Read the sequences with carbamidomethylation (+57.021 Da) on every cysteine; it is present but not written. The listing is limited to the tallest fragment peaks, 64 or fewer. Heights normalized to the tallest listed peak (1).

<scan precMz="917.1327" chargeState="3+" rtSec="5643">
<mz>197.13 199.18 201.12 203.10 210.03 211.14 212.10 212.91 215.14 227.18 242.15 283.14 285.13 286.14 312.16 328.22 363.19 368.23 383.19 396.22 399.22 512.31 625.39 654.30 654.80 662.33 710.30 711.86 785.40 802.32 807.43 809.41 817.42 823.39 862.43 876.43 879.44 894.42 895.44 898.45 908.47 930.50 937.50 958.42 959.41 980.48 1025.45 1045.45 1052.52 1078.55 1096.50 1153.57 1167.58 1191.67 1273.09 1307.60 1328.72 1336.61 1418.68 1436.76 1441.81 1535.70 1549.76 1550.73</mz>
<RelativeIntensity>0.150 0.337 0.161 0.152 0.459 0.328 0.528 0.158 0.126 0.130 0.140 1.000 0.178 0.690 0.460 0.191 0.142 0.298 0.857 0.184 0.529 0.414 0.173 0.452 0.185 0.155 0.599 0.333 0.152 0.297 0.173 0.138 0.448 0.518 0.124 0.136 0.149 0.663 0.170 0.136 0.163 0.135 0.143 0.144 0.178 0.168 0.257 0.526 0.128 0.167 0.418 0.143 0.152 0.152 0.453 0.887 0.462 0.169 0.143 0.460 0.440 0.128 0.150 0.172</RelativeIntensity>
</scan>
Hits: {"DAVLLLFANKQDLPNAMAISEMTDK as its M+1 isotope": "90%"}
PTMs: none; Chemical formula: C120H198N30O39S2; Calculated mass: 2747.3874 Da; Matched intensity: 42%; Backbone bonds with an ion: 13 of 24; Protein's organism: Homo sapiens; Order not fixed by the main ion series: D1-V3, F7-Q11, P14-N15, S20-M22, T23-K25
Fragment ions: 363.19 y3 | 710.30 y6 | 823.39 y7 | 894.42 y8 | 1025.45 y9 | 1096.50 y10 | 1307.60 y12 | 654.30 y12^2+ | 1535.70 y14 | 286.14 b3 | 399.22 b4 | 512.31 b5 | 625.39 b6 | 1328.72 b12 | 1441.81 b13 | 283.14 int. PNA | 396.22 int. LPNA

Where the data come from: Origin (species): Homo sapiens. Experimental condition: material: lung tissue; clinical group: lung adenocarcinoma tumor; method: nanoLC-MS/MS, Q Exactive Plus, data-dependent, label-free. Protease for the digest: trypsin. Fragmentation | HCD.